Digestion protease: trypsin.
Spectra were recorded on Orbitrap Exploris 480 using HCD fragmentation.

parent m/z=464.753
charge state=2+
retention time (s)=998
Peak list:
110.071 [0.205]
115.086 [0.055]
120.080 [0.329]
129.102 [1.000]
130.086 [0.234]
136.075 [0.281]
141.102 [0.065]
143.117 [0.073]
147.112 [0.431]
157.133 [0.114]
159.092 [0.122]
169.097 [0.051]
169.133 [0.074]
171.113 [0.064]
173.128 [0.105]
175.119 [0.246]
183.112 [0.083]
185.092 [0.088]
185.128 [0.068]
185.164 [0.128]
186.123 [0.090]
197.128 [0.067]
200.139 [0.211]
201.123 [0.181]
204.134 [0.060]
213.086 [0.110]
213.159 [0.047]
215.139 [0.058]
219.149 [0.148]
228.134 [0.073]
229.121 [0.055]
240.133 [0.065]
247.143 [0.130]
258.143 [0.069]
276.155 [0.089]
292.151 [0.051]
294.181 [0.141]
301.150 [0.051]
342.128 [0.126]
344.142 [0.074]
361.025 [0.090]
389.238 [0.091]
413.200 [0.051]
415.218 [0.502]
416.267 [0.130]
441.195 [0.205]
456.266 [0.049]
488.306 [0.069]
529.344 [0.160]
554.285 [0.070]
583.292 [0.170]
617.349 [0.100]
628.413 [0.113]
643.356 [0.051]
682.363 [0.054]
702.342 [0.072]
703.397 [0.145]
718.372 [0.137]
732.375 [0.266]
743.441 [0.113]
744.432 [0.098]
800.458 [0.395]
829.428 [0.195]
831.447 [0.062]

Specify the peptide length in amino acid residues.
Number of residues: 8.

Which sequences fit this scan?
1. VPDEVIEK (0.99)

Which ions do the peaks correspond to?
147.112: y1; 276.155: y2; 389.238: y3; 488.306: y4; 617.349: y5; 732.375: y6; 829.428: y7; 415.218: y7^2; 197.128: b2; 441.195: b4; 129.102: y1-H2O; 130.086: y1-NH3; 258.143: y2-H2O; 169.133: a2; 413.200: a4; 342.128: int PDE; 344.142: int DEV

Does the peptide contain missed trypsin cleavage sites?
No.

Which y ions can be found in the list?
y1, y2, y3, y4, y5, y6 and y7.

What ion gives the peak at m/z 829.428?
Ion y7 is the peak at m/z 829.428: the last 7 residues (PDEVIEK), charge 1+.

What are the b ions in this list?
b2 and b4.